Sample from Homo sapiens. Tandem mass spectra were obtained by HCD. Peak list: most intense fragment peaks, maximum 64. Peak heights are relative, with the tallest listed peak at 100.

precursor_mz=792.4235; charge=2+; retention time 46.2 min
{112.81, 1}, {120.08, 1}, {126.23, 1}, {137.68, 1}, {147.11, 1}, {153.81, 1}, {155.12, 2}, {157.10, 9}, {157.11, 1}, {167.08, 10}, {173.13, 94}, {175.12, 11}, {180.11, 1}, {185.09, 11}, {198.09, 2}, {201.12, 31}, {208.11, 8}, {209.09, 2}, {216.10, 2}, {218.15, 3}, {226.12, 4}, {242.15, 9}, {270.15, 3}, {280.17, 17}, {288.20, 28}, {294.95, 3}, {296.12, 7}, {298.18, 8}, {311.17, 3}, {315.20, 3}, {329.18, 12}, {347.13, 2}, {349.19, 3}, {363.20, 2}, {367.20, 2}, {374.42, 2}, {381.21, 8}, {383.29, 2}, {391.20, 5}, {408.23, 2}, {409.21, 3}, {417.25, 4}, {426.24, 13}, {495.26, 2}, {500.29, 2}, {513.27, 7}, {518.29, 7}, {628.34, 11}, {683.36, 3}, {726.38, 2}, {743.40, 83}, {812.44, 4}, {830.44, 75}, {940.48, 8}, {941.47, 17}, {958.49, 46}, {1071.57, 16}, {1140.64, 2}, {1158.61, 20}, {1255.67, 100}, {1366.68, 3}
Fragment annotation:
157.10	internal PS-CO
157.11	y1-H2O
167.08	internal PS-H2O
173.13	a2
175.12	y1
185.09	internal PS
198.09	internal QS-H2O
201.12	b2
216.10	internal QS
226.12	internal QP
242.15	internal LQ
280.17	internal PSL-H2O
288.20	y2
298.18	internal PSL
311.17	b3-H2O
329.18	b3
408.23	b4-H2O
409.21	b4-NH3
417.25	y3
426.24	b4
495.26	b5-H2O
500.29	y4-H2O
513.27	b5
518.29	y4
628.34	y11++
683.36	y12-H2O++
726.38	y6-NH3
743.40	y6
830.44	y7
940.48	y8-H2O
941.47	y8-NH3
958.49	y8
1158.61	y10
1255.67	y11
Best candidate: SLQPSLQSPQTELR [99%]
PTMs: none; Molecular formula: C67H114N20O24; Calculated monoisotopic mass: 1582.8315 Da; From protein: Kelch-like protein 22 (KLHL22, Q53GT1); Residues: 281-294; Neutral mass: 1582.832 Da; Residues the ladder does not order: S1-L2, P9-Q10